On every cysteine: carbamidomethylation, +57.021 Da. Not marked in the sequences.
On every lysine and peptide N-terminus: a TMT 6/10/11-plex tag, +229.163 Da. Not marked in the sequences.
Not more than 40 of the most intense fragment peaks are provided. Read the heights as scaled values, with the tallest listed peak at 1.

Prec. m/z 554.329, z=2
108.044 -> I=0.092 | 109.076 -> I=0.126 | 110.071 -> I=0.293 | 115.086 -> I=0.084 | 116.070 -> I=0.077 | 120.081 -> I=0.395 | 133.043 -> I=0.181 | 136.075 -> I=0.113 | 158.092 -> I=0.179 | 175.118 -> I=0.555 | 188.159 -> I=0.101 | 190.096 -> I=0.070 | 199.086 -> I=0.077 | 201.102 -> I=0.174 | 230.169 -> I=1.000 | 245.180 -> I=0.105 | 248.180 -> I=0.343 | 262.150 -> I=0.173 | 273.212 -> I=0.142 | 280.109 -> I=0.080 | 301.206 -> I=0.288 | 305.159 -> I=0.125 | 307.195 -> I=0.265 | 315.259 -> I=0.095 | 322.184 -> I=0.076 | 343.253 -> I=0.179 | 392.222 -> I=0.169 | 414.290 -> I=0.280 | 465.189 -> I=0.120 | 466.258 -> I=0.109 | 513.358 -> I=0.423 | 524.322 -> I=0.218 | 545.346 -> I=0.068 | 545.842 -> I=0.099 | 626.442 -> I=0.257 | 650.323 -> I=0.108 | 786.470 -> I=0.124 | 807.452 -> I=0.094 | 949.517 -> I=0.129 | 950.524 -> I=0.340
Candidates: {"AIVLCFR": "99%"}
Chemical formula: C48[13C]4H87N12[15N]O11S | Intensity explained: 53% | Bonds covered: 6 of 6 | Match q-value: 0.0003 | Protein match: Protein MON2 homolog (Mon2, Q80TL7) | Residues whose order the peaks leave open: none
Peak labels:
m/z 175.118: y1
m/z 322.184: y2
m/z 807.452: y6
m/z 301.206: b1
m/z 414.290: b2
m/z 513.358: b3
m/z 626.442: b4
m/z 786.470: b5
m/z 158.092: y1-NH3
m/z 305.159: y2-NH3
m/z 465.189: y3-NH3
m/z 273.212: a1
m/z 120.081: Imm-F
m/z 133.043: Imm-C(cam)
m/z 230.169: cleaved tag

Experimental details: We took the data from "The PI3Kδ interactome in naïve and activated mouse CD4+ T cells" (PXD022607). This one is from Mus musculus. Sample details: material: CD4+ T cell blasts; extract: streptavidin affinity purification; mixed: p110δ-AviTag vs control pull-down, unstimulated vs TCR-stimulated. The peptides result from digestion with trypsin. The mass spectrometer used was Q Exactive Plus, with HCD as the fragmentation method.